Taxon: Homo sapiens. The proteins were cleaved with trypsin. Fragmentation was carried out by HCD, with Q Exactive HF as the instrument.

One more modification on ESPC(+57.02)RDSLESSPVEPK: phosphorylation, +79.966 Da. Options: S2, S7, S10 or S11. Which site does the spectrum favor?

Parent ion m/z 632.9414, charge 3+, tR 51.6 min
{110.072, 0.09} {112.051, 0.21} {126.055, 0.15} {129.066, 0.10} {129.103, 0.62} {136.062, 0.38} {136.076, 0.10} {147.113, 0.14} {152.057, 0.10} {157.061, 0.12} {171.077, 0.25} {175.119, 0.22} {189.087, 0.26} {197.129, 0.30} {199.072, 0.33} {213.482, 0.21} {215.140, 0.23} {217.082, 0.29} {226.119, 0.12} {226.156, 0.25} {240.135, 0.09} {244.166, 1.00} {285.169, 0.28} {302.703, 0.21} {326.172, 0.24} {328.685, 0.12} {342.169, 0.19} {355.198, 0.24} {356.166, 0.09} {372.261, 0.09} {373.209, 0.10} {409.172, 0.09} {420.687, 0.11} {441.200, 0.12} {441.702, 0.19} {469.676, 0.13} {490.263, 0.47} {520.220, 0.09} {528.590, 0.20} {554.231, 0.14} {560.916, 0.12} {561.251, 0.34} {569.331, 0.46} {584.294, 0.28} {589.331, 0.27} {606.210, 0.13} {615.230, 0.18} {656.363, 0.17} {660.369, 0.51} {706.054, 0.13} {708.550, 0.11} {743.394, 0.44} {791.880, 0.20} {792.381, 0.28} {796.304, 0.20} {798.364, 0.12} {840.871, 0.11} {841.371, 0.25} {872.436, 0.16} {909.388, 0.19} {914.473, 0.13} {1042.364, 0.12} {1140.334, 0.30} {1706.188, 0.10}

The site is S7: ESPC(+57.02)RDS(+79.97)LESSPVEPK. Putting the modification on S7 matches y7 at 743.394 and y8 at 872.436; putting it on S10 does not. Placement on S7 fits y6 at 656.363, y7 at 743.394 and y8 at 872.436; placement on S11 does not. When tested against b2 at 217.082 and y14(2+) at 840.871, the placement at S7 holds and the placement at S2 does not.

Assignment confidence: almost certain
Peaks accounted for: y1-H2O = 129.103; y1 = 147.113; a2 = 189.087; b2-H2O = 199.072; b2 = 217.082; y2-H2O = 226.156; y2 = 244.166; y5(2+) = 285.169; PVE internal = 326.172; y6(2+) = 328.685; y3-H2O = 355.198; y3 = 373.209; y14(3+) = 560.916; y5 = 569.331; y6 = 656.363; y7 = 743.394; y14-H3PO4(2+) = 791.880; y14-H3PO4(2+) iso1 = 792.381; y14(2+) = 840.871; y8 = 872.436